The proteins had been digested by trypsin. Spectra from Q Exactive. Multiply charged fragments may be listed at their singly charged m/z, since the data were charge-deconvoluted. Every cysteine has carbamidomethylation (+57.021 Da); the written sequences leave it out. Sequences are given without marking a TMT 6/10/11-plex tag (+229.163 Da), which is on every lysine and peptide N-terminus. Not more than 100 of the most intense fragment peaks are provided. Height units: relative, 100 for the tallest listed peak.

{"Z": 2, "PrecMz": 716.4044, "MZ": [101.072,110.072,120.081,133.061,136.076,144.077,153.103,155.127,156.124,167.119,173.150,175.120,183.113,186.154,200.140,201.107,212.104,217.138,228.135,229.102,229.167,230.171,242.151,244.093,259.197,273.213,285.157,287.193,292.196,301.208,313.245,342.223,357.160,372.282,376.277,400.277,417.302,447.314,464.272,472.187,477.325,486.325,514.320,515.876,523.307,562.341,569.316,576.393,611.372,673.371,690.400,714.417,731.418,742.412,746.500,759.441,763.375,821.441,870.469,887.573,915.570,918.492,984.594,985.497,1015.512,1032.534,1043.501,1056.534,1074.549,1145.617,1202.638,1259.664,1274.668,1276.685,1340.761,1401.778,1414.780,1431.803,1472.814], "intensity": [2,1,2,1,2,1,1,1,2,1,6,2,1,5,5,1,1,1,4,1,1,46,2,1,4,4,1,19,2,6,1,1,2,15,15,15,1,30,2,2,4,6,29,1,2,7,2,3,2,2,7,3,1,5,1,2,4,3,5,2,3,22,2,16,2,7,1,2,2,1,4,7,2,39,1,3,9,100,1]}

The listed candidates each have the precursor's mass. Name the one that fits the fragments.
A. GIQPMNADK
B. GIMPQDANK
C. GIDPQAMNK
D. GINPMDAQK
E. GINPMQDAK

It's E: GINPMQDAK. Matched b and y ion counts: 8 for A, 6 for B, 6 for C, 12 for D and 16 for E.

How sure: 0.99
Ion assignments: 1431.803 is parent; 230.171 is intact tag; 447.314 is y2; 514.320 is b3; 918.492 is y6; 287.193 is b1; 985.497 is b7; 372.282 is a2; 400.277 is b2; 376.277 is y1; 1032.534 is y7; 562.341 is y3; 690.400 is y4; 486.325 is a3; 742.412 is b5; 200.140 is int. IN-CO; 870.469 is b6; 228.135 is int. IN; 259.197 is a1; 821.441 is y5; 714.417 is a5; 1056.534 is b8; 611.372 is b4; 1015.512 is y7-NH3; 101.072 is immonium Q; 472.187 is int. PMQD; 673.371 is y4-NH3; 357.160 is int. PMQ; 1145.617 is y8; 201.107 is int. PM-CO; 229.102 is int. PM; 244.093 is int. QD; 212.104 is int. NP